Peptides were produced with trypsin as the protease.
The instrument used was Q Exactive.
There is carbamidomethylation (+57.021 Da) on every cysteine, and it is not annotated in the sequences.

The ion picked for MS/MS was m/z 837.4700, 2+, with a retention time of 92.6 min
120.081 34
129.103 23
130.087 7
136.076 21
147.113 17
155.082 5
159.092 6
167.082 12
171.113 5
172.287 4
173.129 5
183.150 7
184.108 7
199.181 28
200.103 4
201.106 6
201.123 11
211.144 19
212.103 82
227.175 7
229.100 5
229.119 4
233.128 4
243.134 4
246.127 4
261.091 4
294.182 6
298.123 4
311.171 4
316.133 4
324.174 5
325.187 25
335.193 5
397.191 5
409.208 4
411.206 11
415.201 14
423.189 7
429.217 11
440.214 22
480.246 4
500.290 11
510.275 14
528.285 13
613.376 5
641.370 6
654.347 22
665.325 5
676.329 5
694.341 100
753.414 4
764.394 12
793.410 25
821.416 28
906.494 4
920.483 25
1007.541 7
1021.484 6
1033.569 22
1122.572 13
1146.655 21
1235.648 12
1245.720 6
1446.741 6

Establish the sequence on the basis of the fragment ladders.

Charge 2+ and m/z 837.4700 put the neutral mass of the precursor at 1672.925 Da.

y series read C-terminus first; origin at water plus a proton (19.018):
y1 147.113: +128.095 = K
y2 294.182: +147.069 = F
y3 409.208: +115.026 = D
y4 480.246: +71.038 = A
y6 665.325: +185.079 = a mass that would fit A + N, or G + Q
y7 764.394: +99.069 = V
y8 821.416: +57.022 = G
y9 920.483: +99.067 = V
y10 1033.569: +113.086 = L/I
y11 1146.655: +113.086 = L/I
y12 1245.720: +99.065 = V
Step from the final y ion to the whole peptide (MH+): 428.21 = a gap (residues unknown)

b series | from N-terminus | start H+ (1.007):
b2 211.144: +210.137 = a mass that would fit L/I + P
b4 429.217: +218.073 = a mass that would fit A + M(+15.99), or M + S
b5 528.285: +99.068 = V
b6 641.370: +113.085 = L/I

The steps fix [210.137 Da][218.073 Da]VLLVGV[185.079 Da]ADFK, where a mass stands for residues that they leave open. Mass does not tell L from I, so L stands for either.

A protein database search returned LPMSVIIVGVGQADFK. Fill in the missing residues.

LP weighs 210.137, for the gap of 210.137.
MS weighs 218.073, for the gap of 218.073.
GQ weighs 185.080, for the gap of 185.079.
Peptide mass: 1672.922 Da (calculated).

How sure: 99%
Marked peaks: 147.113 -> y_1, 294.182 -> y_2, 409.208 -> y_3, 480.246 -> y_4, 665.325 -> y_6, 764.394 -> y_7, 821.416 -> y_8, 920.483 -> y_9, 1033.569 -> y_10, 1146.655 -> y_11, 1245.720 -> y_12, 211.144 -> b_2, 429.217 -> b_4, 528.285 -> b_5, 641.370 -> b_6, 129.103 -> y_1-H2O, 130.087 -> y_1-NH3, 324.174 -> b_3-H2O, 510.275 -> b_5-H2O, 183.150 -> a_2, 500.290 -> a_5, 613.376 -> a_6, 298.123 -> int PMS-H2O, 316.133 -> int PMS, 415.201 -> int PMSV, 120.081 -> F immonium